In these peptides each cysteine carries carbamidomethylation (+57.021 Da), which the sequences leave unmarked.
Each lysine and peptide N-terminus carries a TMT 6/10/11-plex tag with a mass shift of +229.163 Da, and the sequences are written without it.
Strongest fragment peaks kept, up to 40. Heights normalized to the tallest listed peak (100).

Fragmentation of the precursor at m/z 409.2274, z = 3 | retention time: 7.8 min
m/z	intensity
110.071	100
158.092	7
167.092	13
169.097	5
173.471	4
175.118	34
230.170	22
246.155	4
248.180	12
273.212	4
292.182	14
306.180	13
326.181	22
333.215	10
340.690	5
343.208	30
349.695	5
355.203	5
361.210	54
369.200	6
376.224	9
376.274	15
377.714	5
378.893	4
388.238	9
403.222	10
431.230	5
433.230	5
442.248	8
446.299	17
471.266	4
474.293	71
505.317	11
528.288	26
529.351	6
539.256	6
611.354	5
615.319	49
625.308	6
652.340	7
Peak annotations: immonium H at 110.071, y1-NH3 at 158.092, int. PA at 169.097, y1 at 175.118, whole tag at 230.170, y2 at 246.155, b3++ at 306.180, y3-NH3 at 326.181, a1 at 333.215, b4-H2O++ at 340.690, y3 at 343.208, b4++ at 349.695, b1 at 361.210, b5-H2O++ at 369.200, prec-H2O+++ at 403.222, y8++ at 433.230, a2 at 446.299, y4 at 471.266, b2 at 474.293, y5 at 528.288, b3 at 611.354, y6 at 615.319
Putative IDs:
1) MIHSGQPAR (confidence 0.99)
Calculated mass: 1224.6600 Da | Mass error: +0.3 ppm | Intensity explained: 78% | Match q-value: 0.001 | From protein: 40S ribosomal protein S3 (CTHT_0026360, G0S6I7) | Protein positions: 160-168 | Organism: Chaetomium thermophilum | Observed mass: 1224.660 Da | Specificity: one end was not made by the enzyme

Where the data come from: In terms of species, the sample is from Thermochaetoides thermophila. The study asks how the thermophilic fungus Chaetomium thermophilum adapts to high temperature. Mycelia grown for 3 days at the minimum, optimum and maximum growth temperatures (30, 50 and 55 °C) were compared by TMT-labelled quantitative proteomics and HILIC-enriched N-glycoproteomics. Experimental condition: strain: CGMCC 3.17990; material: mycelium; medium: CCM medium; time: 3 days growth; temperature: 30, 50 and 55 °C mixed in one TMT set; fraction: 2. The digest was prepared with trypsin. The mass spectrometer used was Q Exactive Plus, with HCD as the fragmentation method.